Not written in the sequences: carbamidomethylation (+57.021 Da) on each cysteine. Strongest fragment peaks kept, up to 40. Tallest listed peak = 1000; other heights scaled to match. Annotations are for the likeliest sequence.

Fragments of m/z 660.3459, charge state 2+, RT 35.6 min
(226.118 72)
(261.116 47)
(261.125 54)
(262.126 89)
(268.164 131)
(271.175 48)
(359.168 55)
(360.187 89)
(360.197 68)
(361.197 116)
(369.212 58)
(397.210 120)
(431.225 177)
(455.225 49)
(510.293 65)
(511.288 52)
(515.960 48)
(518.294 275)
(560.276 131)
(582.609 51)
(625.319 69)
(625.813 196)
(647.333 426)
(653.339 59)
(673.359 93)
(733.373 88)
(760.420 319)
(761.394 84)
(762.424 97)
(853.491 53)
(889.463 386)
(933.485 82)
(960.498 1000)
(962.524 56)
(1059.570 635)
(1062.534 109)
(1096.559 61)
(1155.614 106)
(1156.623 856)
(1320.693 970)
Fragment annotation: 518.294 y4; 647.333 y5; 760.420 y6; 889.463 y7; 960.498 y8; 1059.570 y9; 1156.623 y10; 261.125 b2; 360.187 b3; 431.225 b4; 560.276 b5; 673.359 b6; 271.175 y2-NH3; 268.164 internal PVA; 397.210 internal PVAE; 510.293 internal PVAEI
Best candidate: YPVAEIEETIR
Confidence in the match: confident, 99%
Alternative assignments: -
PTMs: none
Chemical formula: C59H94N14O20
Theoretical neutral mass: 1318.6769 Da
Explained intensity: 64%
Bond coverage: 7 of 10
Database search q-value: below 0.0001
Neutral mass: 1318.677 Da
Stretches of unproven order: E8-R11

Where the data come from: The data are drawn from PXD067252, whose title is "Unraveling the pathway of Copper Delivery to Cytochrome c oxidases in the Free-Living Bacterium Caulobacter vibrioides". Sample species: Caulobacter vibrioides NA1000. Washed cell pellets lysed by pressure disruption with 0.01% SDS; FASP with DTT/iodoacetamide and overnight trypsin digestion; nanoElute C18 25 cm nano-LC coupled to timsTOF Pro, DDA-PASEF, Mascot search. Sample details: strain: NA1000; material: whole cells. Enzyme: trypsin. Instrument used: timsTOF Pro.